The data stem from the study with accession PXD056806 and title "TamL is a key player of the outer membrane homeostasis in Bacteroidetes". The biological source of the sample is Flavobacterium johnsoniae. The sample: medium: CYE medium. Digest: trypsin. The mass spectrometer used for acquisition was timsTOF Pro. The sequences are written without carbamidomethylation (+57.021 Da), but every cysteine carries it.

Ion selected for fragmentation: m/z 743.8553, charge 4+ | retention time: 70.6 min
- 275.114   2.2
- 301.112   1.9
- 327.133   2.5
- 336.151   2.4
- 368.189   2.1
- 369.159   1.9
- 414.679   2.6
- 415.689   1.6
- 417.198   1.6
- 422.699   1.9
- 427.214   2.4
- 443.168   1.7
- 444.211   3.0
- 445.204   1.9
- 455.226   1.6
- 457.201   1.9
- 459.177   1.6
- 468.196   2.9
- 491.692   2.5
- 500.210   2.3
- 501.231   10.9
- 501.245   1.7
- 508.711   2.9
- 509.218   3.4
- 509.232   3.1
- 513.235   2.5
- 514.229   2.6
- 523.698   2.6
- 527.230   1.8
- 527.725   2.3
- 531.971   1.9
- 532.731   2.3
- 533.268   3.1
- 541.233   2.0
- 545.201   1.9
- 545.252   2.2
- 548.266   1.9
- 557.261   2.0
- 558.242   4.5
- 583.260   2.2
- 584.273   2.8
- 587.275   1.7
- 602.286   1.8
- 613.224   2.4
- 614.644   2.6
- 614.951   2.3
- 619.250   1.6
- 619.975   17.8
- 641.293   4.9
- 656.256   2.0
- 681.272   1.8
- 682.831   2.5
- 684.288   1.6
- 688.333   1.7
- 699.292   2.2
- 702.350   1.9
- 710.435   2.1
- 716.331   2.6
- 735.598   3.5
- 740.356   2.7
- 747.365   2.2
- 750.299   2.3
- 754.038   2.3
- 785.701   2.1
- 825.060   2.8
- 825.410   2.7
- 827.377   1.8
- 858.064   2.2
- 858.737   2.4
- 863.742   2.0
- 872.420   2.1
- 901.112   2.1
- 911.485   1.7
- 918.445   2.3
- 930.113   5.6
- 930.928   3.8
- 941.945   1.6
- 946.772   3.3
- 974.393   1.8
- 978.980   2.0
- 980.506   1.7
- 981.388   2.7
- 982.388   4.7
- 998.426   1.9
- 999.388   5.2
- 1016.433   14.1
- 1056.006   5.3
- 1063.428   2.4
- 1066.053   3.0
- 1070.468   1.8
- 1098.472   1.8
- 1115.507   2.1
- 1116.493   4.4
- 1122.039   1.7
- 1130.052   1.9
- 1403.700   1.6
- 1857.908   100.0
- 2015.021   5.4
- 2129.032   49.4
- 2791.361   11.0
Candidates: {"GQSIDTNQN[Deamidated]GVPDELESYLDKTYEKK": "likely", "GQSIDTN[Deamidated]QNGVPDELESYLDKTYEKK": "unlikely", "GQSIDTNQ[Deamidated]NGVPDELESYLDKTYEKK": "unlikely"}
Measured neutral mass: 2971.392 Da
Matched peaks for the first candidate: 1857.908 (y15), 2129.032 (y18), 619.975 (y15^3), 1016.433 (b10), 501.231 (b5), 1056.006 (y18-18^2), 999.388 (b10-17), 444.211 (QSID internal), 584.273 (b6-18), 716.331 (b7), 699.292 (b7-17), 872.420 (y14-17^2), 368.189 (b4-18), 1115.507 (b11), 978.980 (y16^2), 702.350 (y11^2), 998.426 (b10-18), 1098.472 (b11-17), 602.286 (b6), 911.485 (y7), 1403.700 (y11), 417.198 (SIDT internal)